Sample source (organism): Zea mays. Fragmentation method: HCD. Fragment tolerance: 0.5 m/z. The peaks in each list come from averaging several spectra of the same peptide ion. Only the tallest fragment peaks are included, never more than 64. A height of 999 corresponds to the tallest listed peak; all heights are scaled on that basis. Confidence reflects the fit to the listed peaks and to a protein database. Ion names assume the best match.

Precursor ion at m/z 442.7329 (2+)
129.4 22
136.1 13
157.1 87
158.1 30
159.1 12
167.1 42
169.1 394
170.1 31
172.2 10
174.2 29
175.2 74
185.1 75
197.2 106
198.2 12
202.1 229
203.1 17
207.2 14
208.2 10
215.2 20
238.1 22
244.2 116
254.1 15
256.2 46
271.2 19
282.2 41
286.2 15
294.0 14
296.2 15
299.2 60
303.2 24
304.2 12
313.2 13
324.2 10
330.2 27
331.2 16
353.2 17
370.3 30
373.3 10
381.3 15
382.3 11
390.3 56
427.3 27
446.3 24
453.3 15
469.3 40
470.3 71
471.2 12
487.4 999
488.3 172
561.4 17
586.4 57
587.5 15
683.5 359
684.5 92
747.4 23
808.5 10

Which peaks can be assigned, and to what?
157.1 (y1-H2O), 174.2 (a2), 175.2 (y1), 185.1 (b2-NH3), 202.1 (b2), 215.2 (y2-NH3), 244.2 (y5^2), 282.2 (b3-NH3), 299.2 (b3), 303.2 (y3), 370.3 (a4), 390.3 (y4), 469.3 (y5-H2O), 470.3 (y5-NH3), 471.2 (y5-NH3 isotope), 487.4 (y5), 488.3 (y5 isotope), 586.4 (y6), 587.5 (y6 isotope), 683.5 (y7), 684.5 (y7 isotope)

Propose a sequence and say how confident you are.
SNPVPSAGR (99%)

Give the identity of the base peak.
The peak at m/z 487.4 is assigned to y5, which represents the last 5 residues (PSAGR), charge 1+.